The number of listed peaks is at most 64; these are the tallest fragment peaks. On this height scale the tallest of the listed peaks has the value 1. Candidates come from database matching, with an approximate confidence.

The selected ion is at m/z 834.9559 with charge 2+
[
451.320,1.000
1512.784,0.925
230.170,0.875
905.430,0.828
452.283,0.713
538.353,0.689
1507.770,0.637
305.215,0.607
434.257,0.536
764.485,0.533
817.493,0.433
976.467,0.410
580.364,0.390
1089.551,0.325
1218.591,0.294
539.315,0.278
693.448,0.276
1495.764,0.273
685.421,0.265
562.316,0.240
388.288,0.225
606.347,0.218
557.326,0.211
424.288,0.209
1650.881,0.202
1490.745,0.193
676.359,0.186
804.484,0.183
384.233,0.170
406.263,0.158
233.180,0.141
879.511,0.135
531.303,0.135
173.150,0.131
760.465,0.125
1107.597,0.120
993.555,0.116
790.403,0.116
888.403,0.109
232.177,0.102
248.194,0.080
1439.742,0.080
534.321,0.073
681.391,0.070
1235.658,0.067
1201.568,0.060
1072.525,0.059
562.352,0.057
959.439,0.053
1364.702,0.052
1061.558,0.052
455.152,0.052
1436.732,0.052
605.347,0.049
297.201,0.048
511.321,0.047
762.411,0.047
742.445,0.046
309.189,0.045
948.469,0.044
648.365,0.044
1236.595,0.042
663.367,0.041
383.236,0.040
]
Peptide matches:
- (+304.21)-EQNNDALEK(+304.21) - high, 99%
PTMs: a TMTpro tag on the N-terminus and a TMTpro tag on K9 | Monoisotopic mass: 1667.8976 Da | Matched intensity: 46% | From protein: Xin actin-binding repeat-containing protein 2 (XIRP2, A4UGR9) | Residues: 1858-1866 | Taxon: Homo sapiens | Precursor neutral mass: 1667.897 Da | Stretches of unproven order: none
Labelled peaks:
- 451.320: y1
- 905.430: b5
- 305.215: cleaved tag
- 434.257: b1
- 764.485: y4
- 976.467: b6
- 580.364: y2
- 1089.551: b7
- 1218.591: b8
- 693.448: y3
- 562.316: b2
- 676.359: b3
- 406.263: a1
- 879.511: y5
- 1107.597: y7
- 993.555: y6
- 790.403: b4
- 888.403: b5-17
- 534.321: a2
- 1235.658: y8
- 1201.568: b8-17
- 1072.525: b7-17
- 562.352: y2-18
- 959.439: b6-17
- 1061.558: a7
- 762.411: a4
- 948.469: a6
- 648.365: a3

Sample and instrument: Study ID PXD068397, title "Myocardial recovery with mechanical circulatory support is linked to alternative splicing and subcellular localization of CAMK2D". The analysed material came from Homo sapiens. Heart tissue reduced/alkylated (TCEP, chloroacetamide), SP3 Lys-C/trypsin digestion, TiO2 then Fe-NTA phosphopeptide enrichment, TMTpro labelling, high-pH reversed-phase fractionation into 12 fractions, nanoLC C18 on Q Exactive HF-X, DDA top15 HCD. The sample was digested using trypsin. The experiment used Q Exactive HF-X as its mass spectrometer. Fragment peaks have been charge-reduced to 1+ wherever their charge could be determined.